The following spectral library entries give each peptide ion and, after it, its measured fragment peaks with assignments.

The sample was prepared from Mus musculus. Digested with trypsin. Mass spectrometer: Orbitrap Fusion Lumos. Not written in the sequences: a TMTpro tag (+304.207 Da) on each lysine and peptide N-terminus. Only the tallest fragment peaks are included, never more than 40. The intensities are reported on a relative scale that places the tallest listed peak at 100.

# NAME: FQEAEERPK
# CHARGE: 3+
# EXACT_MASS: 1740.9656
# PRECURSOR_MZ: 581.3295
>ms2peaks
221.095|6
230.170|32
233.180|10
269.124|6
305.214|21 [whole tag]
388.287|9
424.287|8 [a1+]
451.319|18 [y1+]
452.282|28 [b1+]
548.372|100 [y2+]
673.377|8
681.387|7 [a3+]
687.445|10 [y3-NH3+]
692.463|7
704.473|28 [y3+]
709.383|46 [b3+]
780.420|23 [b4+]
833.516|59 [y4+]
881.468|6 [a5+]
909.462|42 [b5+]
1033.594|37 [y6+]
1038.500|14 [b6+]
1097.663|10
1162.637|12 [y7+]
1166.612|6 [a7+]
1194.606|25 [b7+]
1290.695|28 [y8+]
1309.669|16
1414.710|15
1419.701|32
1421.699|51
1427.721|49
1431.735|96
1437.764|16
1455.718|11
1512.808|24
1515.906|6
1567.825|16
1580.836|73
1677.040|16
Confidence: 0.99